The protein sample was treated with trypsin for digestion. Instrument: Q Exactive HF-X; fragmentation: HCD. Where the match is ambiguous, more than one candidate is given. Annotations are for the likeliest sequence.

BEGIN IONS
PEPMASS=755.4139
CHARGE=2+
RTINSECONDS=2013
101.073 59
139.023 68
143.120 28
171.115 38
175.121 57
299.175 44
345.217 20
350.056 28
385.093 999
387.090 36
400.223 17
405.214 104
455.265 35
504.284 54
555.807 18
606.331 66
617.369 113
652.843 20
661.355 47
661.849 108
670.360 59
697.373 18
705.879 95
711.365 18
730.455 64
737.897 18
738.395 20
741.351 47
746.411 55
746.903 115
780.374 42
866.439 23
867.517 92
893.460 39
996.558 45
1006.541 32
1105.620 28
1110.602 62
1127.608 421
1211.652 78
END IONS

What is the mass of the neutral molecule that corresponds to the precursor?
By the relation M = (m/z − 1.00728) × 2, M is 1508.813 Da.

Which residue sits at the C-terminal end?
Residue: arginine (R).

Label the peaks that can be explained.
- y1 +R, 175.121
- y3 +TE, 405.214
- y4 +V, 504.284
- y5 +L, 617.369
- y6 +I, 730.455
- y7 +H, 867.517
- y8 +E, 996.558
- y9 +N, 1110.602
- y9++, 555.807
- y10 +T, 1211.652
- y10++, 606.331
- y11++ +Q, 670.360
- y12++ +A, 705.879
- b2 +VA, 171.115
- b3 +Q, 299.175
- b4 +T, 400.223
- b7 +NEH, 780.374
- b8 +I, 893.460
- b9 +L, 1006.541
- b10 +V, 1105.620
- y11-H2O++, 661.355
- y11-NH3++, 661.849
- y12-NH3++, 697.373
- a2, 143.120
- prec-H2O++, 746.411
- prec-NH3++, 746.903
- immonium Q, 101.073

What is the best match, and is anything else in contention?
VAQTNEHILVTER (confident)